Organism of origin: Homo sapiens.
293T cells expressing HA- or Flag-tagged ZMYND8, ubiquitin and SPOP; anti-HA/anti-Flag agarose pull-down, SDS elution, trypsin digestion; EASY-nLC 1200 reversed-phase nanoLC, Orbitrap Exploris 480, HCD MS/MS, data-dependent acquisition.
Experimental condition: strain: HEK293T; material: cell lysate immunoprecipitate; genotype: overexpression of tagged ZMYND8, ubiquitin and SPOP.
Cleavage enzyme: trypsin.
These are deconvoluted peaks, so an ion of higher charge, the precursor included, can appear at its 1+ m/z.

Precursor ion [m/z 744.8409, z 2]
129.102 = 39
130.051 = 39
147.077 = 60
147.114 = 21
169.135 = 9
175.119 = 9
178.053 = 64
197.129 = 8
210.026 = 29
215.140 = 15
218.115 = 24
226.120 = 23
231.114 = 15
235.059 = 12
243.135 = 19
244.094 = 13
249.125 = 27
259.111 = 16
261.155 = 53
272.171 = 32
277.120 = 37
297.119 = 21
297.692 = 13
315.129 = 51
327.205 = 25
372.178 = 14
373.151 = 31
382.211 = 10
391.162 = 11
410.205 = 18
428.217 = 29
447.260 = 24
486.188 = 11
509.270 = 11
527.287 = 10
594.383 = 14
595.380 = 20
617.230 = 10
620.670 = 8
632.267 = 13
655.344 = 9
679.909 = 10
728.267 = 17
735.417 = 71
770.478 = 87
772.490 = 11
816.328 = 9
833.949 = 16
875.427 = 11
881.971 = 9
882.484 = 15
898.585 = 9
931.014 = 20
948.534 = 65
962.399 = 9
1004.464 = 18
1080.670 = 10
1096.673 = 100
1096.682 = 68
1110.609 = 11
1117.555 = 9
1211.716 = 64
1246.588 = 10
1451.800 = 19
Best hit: ENALVQMADGNQAQ - secure
Monoisotopic mass: 1487.6675 Da | Mass error: -0.1 ppm | Cleavages seen: 8 of 13 | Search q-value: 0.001 | Protein: Polypyrimidine tract-binding protein 1 (PTBP1, P26599) | Position in protein: 401-414 | Peptide ends: one end was not made by the enzyme | Residues whose order the peaks leave open: E1-N2, M7-A8, D9-Q12
Assignments: y1 = 147.077, y2 = 218.115, y6 = 632.267, y9 = 962.399, b2 = 244.094, b3 = 315.129, b4 = 428.217, b5 = 527.287, b6 = 655.344, y1-NH3 = 130.051, y8-H2O = 816.328, b3-H2O = 297.119, b4-H2O = 410.205, b5-H2O = 509.270